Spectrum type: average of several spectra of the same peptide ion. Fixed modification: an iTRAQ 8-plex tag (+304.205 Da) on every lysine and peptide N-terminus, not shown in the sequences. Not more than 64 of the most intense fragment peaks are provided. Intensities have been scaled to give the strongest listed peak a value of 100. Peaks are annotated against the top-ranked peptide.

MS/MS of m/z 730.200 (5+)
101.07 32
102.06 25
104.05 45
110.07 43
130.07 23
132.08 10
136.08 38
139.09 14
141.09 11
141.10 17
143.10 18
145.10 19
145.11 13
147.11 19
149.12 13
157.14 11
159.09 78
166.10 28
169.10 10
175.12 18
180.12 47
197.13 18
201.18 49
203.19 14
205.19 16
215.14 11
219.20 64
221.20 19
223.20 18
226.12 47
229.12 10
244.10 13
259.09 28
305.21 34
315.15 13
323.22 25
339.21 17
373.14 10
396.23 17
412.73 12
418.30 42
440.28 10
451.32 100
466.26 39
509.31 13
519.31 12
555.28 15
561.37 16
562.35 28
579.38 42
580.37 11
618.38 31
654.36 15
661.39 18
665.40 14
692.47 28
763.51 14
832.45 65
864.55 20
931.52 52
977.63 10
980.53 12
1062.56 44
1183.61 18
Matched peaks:
| m/z | ion |
|---|---|
| 451.32 | y1+ |
| 159.09 | immonium W |
| 832.45 | b5+ |
| 931.52 | b6+ |
| 104.05 | immonium M |
| 1062.56 | b7+ |
| 579.38 | y2+ |
| 418.30 | b1+ |
| 305.21 | whole tag |
| 101.07 | immonium Q |
| 692.47 | y3+ |
| 562.35 | y2-NH3+ |
| 102.06 | immonium E |
| 864.55 | y5+ |
| 661.39 | b3+ |
| 396.23 | internal PQLG |
| 339.21 | internal PQL |
| 561.37 | y2-H2O+ |
| 763.51 | y4+ |
| 509.31 | internal PQLGL |
| 373.14 | internal NEE |
| 977.63 | y6+ |
Potential peptides:
  LQDGNVMPQLGLGVWQASNEEVITAIQK (90%)
Mods: only the fixed ones
Elemental formula: C147[13C]14H264N42[15N]2O49S
Calculated mass: 3645.9650 Da
Intensity explained: 46%
Residues the ladder does not order: Q2-D3, G4-N5, P8-V22

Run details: The sample was taken from Escherichia coli. Fragmentation = HCD.